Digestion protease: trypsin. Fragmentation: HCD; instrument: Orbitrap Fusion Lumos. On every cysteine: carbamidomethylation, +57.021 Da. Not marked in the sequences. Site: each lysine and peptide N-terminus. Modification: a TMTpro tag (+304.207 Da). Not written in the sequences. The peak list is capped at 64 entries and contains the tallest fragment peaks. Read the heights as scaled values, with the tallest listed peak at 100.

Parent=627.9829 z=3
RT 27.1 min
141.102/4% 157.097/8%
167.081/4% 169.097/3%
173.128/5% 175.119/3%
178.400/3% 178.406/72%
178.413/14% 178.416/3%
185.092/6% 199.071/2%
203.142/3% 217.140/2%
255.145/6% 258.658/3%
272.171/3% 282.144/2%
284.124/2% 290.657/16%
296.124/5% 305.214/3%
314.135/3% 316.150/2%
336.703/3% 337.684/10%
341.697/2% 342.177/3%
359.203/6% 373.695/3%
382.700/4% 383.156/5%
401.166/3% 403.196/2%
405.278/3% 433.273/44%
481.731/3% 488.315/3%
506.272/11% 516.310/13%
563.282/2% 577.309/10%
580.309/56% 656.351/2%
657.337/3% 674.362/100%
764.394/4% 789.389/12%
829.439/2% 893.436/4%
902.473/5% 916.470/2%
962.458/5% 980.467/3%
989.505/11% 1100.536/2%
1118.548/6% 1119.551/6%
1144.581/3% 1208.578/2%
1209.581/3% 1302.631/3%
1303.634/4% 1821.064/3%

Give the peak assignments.
141.102 is int PA-CO, 157.097 is int PS-CO, 167.081 is int PS-H2O, 169.097 is int PA, 175.119 is y1, 185.092 is int PS, 255.145 is y2-NH3, 272.171 is y2, 284.124 is int DPA, 296.124 is int PSE-H2O, 305.214 is cleaved tag, 314.135 is int PSE, 316.150 is int SLD, 337.684 is y6^2, 342.177 is y3-NH3, 359.203 is y3, 401.166 is int PSES, 403.196 is int PAFS, 405.278 is a1, 433.273 is b1, 506.272 is y4, 516.310 is b2-CH4SO, 563.282 is b2-NH3, 577.309 is y5, 580.309 is b2, 656.351 is y6-H2O, 657.337 is y6-NH3, 674.362 is y6, 764.394 is b4, 789.389 is y7, 829.439 is b5-CH4SO, 893.436 is b5, 902.473 is y8, 916.470 is b6-CH4SO, 962.458 is b6-H2O, 980.467 is b6, 989.505 is y9, 1100.536 is y10-H2O, 1118.548 is y10, 1119.551 is y10 iso1, 1144.581 is b8-CH4SO, 1208.578 is b8, 1209.581 is b8 iso1, 1302.631 is y12, 1303.634 is y12 iso1

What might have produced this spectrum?
QM(+15.99)PSESLDPAFSPR (99%)

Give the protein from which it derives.
BRISC complex subunit Abraxas 2 (ABRAXAS2, Q15018), residues 269 to 282.

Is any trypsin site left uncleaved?
No missed cleavages.

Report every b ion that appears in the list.
b1, b2, b4, b5, b6 and b8.

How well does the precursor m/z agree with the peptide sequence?
Referenced to the computed m/z of 627.9827, the error is +0.3 ppm.